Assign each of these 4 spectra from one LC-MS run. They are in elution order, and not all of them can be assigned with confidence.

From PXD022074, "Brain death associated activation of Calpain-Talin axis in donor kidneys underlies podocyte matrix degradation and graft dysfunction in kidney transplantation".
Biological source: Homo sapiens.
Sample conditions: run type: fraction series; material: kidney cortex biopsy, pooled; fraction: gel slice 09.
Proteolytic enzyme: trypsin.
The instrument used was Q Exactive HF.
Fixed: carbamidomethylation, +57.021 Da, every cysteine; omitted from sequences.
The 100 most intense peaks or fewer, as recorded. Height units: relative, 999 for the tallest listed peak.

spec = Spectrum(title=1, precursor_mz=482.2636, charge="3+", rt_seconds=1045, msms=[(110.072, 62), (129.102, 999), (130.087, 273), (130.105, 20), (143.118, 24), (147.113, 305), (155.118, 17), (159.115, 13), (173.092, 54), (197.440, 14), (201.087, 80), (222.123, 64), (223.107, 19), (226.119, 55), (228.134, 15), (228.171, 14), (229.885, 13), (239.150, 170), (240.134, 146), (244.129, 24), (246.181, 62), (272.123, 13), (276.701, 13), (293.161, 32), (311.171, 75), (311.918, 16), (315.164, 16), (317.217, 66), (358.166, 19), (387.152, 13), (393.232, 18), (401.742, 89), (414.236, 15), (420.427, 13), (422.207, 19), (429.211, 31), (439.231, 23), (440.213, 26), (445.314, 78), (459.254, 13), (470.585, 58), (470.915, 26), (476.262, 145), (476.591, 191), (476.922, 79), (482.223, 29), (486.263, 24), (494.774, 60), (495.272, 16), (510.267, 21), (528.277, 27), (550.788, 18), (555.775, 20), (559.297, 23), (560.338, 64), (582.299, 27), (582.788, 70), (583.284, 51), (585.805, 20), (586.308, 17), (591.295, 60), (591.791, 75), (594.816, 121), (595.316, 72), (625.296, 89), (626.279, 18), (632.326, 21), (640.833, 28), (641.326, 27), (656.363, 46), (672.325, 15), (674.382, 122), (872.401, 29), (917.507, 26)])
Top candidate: QTLNARDESIK[+42.0106]K
Probability correct: 0.35
Annotated peaks:
y1	147.113
y2	317.217
y2 2+	159.115
y7	917.507
y7 2+	459.254
y8 2+	494.774
b5	528.277
y1-H2O	129.102
y1-NH3	130.087
y8-NH3 2+	486.263
b4-H2O	439.231
b4-NH3	440.213
b5-H2O	510.267
b10-H2O 2+	555.775
b11-H2O 2+	640.833
b11-NH3 2+	641.326
p-H2O 3+	476.262
p-NH3 3+	476.591
immonium K(ac)	143.118
y1-H2O isotope	130.105
p-NH3 3+ isotope	476.922
y8 2+ isotope	495.272

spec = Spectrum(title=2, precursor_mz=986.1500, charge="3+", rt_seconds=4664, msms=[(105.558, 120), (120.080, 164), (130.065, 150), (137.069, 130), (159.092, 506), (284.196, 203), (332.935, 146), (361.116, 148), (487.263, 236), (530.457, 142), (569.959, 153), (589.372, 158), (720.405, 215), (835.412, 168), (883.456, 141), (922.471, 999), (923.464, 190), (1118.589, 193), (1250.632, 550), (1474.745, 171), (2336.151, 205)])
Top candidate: IAKENLDVFCEAWESQISDMSTLLR with an M+1 precursor
Probability correct: 0.55
Annotated peaks:
y5	589.372
y6	720.405
y8	922.471
y11	1250.632
int(CEA)	361.116
immonium F	120.080
immonium W	159.092

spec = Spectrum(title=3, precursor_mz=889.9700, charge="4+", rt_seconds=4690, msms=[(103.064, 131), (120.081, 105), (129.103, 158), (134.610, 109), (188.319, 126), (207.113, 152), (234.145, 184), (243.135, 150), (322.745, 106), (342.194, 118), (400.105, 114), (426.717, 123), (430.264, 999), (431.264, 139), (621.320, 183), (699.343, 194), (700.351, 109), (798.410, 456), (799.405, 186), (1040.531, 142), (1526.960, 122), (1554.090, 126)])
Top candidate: DRNVDVVLEDTCTVGEIKQILENELQIPVSK with an M+3 precursor
Probability correct: 0.55
Annotated peaks:
y2	234.145
y4	430.264
b6	699.343
b7	798.410
b9	1040.531
y1-H2O	129.103
int(LE)	243.135
y4 isotope	431.264
b6 isotope	700.351

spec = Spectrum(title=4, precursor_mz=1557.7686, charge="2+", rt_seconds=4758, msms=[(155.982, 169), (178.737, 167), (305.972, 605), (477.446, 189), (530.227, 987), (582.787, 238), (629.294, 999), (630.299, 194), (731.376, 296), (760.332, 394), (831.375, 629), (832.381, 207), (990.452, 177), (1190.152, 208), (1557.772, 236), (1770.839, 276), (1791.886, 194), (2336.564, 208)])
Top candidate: [+26.0157]-M[+15.9949]GVEAVMALLEGTPDTPACVVSLSGNQAVR
Probability correct: 0.40
Annotated peaks:
y7	731.376
b5	530.227
b6	629.294
b7	760.332
b8	831.375
p 2+	1557.772
b6 isotope	630.299
b8 isotope	832.381